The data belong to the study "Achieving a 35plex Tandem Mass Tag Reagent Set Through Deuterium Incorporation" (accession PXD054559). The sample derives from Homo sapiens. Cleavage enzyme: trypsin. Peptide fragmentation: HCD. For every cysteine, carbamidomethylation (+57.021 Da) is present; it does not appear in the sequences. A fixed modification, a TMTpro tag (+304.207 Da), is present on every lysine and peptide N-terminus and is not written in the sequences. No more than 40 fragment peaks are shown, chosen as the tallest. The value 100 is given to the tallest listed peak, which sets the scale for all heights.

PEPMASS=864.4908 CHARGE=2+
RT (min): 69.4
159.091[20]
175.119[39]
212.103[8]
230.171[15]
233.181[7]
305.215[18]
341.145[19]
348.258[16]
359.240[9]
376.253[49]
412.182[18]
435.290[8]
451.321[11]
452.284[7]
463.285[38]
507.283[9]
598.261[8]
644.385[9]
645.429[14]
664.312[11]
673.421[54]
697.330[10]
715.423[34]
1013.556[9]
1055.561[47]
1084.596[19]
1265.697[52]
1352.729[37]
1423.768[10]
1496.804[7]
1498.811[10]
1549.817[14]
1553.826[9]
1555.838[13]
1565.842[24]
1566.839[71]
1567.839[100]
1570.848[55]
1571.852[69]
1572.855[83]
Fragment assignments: 175.119 = y1 +R, 359.240 = y3 +AL, 644.385 = y5 +WV, 715.423 = y6 +A, 1055.561 = y9 +PNE, 1265.697 = y11 +PL, 1352.729 = y12 +S, 376.253 = b1 +A, 463.285 = b2 +S, 673.421 = b4 +PL, 1013.556 = b7 +PNE, 1084.596 = b8 +A, 348.258 = a1, 435.290 = a2, 645.429 = a4, 212.103 = PN internal, 341.145 = PNE internal, 412.182 = PNEA internal, 598.261 = PNEAW internal, 697.330 = PNEAWV internal, 159.091 = imm W, 305.215 = cleaved tag
Best hit: ASPLPNEAWVALR
Confidence: secure, 99%
Calculated mass: 1726.9691 Da
Matched intensity: 50%
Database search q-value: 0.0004
Organism: Homo sapiens
Order not fixed by the main ion series: P3-L4, P5-E7, W9-V10, A11-L12